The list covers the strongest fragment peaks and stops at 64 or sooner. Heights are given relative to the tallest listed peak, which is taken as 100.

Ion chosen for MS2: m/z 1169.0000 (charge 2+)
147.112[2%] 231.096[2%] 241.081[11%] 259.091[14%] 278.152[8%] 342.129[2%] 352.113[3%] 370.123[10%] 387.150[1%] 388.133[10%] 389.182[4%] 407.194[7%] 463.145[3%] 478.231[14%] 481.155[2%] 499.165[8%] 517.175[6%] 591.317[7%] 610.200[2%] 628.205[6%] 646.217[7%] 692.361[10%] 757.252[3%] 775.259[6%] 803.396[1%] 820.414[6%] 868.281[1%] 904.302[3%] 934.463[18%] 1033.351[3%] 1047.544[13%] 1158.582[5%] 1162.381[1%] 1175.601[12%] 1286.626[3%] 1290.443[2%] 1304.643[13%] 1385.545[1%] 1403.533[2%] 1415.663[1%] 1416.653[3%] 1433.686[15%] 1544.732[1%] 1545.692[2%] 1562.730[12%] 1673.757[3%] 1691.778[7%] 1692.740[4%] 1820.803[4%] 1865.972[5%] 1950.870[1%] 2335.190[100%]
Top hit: EEEEEEEEEQLNQTLAEMK
Chance of being right: 99%
Modifications: none | Calculated monoisotopic mass: 2335.9849 Da | Precursor mass error: +0.2 ppm | Backbone bonds with an ion: 17 of 18 | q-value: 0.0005 | From protein: pre-rRNA 2'-O-ribose RNA methyltransferase FTSJ3 (FTSJ3, Q8IY81) | Protein's organism: Homo sapiens | Measured neutral mass: 2335.985 Da | Order taken from the database: none
Peak annotations:
* 147.112 = y1
* 231.096 = a2
* 241.081 = b2-H2O
* 259.091 = b2
* 278.152 = y2
* 370.123 = b3-H2O
* 387.150 = EEQ internal
* 388.133 = b3
* 389.182 = y3-H2O
* 407.194 = y3
* 478.231 = y4
* 499.165 = b4-H2O
* 517.175 = b4
* 591.317 = y5
* 628.205 = b5-H2O
* 646.217 = b5
* 692.361 = y6
* 757.252 = b6-H2O
* 775.259 = b6
* 803.396 = y7-NH3
* 820.414 = y7
* 904.302 = b7
* 934.463 = y8
* 1033.351 = b8
* 1047.544 = y9
* 1158.582 = y10-NH3
* 1162.381 = b9
* 1175.601 = y10
* 1286.626 = y11-H2O
* 1290.443 = b10
* 1304.643 = y11
* 1403.533 = b11
* 1416.653 = y12-NH3
* 1433.686 = y12
* 1544.732 = y13-H2O
* 1545.692 = y13-NH3
* 1562.730 = y13
* 1673.757 = y14-H2O
* 1691.778 = y14
* 1820.803 = y15

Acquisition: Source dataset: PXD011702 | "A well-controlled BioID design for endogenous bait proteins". Sample: Homo sapiens. Experimental condition: strain: HCT116; material: cells; treatment: doxorubicin and biotin; dose: doxorubicin 1 µM; biotin 50 µM; time: 24 h; medium: McCoy's 5A with dialyzed FBS; extract: streptavidin enrichment of biotinylated proteins. Proteolysis: trypsin. The data come from Q Exactive. Multiply charged fragments may be listed at their singly charged m/z, since the data were charge-deconvoluted.